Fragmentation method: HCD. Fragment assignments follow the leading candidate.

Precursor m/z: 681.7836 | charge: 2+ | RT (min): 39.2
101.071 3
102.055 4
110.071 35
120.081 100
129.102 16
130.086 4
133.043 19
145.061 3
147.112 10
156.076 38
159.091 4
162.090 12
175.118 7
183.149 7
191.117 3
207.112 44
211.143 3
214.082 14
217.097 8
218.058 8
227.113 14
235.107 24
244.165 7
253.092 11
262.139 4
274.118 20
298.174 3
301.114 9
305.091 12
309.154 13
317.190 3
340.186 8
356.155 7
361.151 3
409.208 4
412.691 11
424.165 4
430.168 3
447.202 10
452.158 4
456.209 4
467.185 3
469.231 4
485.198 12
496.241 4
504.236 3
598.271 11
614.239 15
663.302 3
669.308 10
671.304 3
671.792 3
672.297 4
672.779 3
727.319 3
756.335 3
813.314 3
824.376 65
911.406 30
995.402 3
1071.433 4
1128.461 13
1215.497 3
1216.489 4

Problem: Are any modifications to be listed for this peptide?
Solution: Yes, it bears carbamidomethylation on C4.

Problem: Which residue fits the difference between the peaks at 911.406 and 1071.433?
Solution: The gap equals 160.027 and corresponds to cysteine (C) with carbamidomethylation, which has a residue mass of 160.031.

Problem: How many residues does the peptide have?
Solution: Residue count: 12.

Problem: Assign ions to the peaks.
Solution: 156.076 y1 | 227.113 y2 | 356.155 y3 | 485.198 y4 | 614.239 y5 | 727.319 y6 | 824.376 y7 | 412.691 y7++ | 911.406 y8 | 456.209 y8++ | 1071.433 y9 | 1128.461 y10 | 1215.497 y11 | 235.107 b2 | 452.158 b4 | 467.185 y4-H2O | 447.202 y8-H2O++ | 217.097 b2-H2O | 274.118 b3-H2O | 207.112 a2 | 424.165 a4 | 672.779 precursor-H2O++ | 145.061 int SG | 183.149 int PI-CO | 211.143 int PI | 218.058 int GC(+57.02) | 298.174 int SPI | 305.091 int SGC(+57.02) | 340.186 int PIE | 469.231 int PIEE | 598.271 int PIEEE | 669.308 int PIEEEA | 102.055 E immonium | 110.071 H immonium | 120.081 F immonium | 133.043 C(cam) immonium

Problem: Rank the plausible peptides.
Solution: FSGC(+57.02)SPIEEEAH [firm]

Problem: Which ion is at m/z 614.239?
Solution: m/z 614.239 is assigned as y5, that is, the last 5 residues (EEEAH), charge 1+.

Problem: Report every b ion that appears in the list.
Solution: b2 and b4.

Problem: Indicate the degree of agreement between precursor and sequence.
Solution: The error is -2.3 ppm, given a calculated m/z of 681.7852.